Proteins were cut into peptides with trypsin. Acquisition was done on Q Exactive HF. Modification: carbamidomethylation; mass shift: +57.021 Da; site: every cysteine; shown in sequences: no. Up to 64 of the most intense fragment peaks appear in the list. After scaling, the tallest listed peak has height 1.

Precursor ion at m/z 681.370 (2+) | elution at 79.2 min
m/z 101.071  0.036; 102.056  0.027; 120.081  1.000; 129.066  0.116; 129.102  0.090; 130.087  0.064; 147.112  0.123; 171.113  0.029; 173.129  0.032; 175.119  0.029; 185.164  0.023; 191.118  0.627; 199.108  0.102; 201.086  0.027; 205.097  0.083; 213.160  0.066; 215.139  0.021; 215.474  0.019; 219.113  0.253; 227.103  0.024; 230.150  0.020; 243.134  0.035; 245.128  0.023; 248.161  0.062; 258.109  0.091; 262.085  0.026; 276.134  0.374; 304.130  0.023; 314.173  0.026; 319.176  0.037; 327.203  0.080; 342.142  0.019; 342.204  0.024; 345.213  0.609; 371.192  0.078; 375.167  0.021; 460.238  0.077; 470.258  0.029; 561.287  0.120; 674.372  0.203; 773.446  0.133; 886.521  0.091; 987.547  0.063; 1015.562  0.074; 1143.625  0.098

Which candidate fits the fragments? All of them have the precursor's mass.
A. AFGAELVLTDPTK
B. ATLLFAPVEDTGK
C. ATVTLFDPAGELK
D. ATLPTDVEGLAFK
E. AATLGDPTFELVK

(A)
The b and y ions that match come to 12 for A, 1 for B, 1 for C, 1 for D and 1 for E.

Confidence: very high
Matched peaks:
* 101.071 = internal-GA-CO
* 102.056 = E immonium
* 120.081 = F immonium
* 129.066 = internal-GA
* 129.102 = y1-H2O
* 130.087 = y1-NH3
* 147.112 = y1
* 171.113 = internal-PT-CO
* 185.164 = internal-LV-CO
* 191.118 = a2
* 199.108 = internal-PT
* 201.086 = internal-AE
* 205.097 = internal-FG
* 213.160 = internal-LV
* 215.139 = internal-LT
* 219.113 = b2
* 230.150 = y2-H2O
* 243.134 = internal-EL
* 248.161 = y2
* 258.109 = internal-GAE
* 276.134 = b3
* 314.173 = internal-AEL
* 327.203 = y3-H2O
* 342.204 = internal-ELV
* 345.213 = y3
* 371.192 = internal-GAEL
* 460.238 = y4
* 561.287 = y5
* 674.372 = y6
* 773.446 = y7
* 886.521 = y8
* 1015.562 = y9
* 1143.625 = y11